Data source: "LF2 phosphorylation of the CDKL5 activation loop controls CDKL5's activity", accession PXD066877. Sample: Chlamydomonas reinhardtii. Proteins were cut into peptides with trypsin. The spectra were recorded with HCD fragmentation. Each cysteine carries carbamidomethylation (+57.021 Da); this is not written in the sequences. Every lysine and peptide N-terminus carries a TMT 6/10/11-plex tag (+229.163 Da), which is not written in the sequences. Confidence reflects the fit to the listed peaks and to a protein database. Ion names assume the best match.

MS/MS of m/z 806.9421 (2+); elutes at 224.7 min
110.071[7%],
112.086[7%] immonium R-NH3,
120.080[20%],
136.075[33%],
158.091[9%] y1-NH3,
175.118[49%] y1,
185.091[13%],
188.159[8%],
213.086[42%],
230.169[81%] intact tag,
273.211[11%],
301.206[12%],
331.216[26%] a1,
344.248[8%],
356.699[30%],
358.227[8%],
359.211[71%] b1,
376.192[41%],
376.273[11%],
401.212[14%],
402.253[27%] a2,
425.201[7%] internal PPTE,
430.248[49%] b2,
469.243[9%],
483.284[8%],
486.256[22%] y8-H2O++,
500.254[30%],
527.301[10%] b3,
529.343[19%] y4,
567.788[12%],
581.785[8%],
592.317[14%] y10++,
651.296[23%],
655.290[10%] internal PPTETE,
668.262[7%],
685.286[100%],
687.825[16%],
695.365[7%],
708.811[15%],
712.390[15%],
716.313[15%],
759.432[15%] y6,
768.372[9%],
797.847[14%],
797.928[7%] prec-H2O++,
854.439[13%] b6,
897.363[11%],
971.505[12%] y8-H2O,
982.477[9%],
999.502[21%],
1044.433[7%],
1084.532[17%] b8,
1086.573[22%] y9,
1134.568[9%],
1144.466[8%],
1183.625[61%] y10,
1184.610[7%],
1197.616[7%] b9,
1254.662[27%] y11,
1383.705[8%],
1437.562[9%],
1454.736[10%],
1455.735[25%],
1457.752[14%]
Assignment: Q(deam)APPTETEILQR
How sure: secure, 99%
PTMs: deamidation on Q1
Precursor error: +1.6 ppm
Backbone bonds with an ion: 7 of 11
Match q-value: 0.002
Residues whose order the peaks leave open: P4-E6, T7-E8, L10-Q11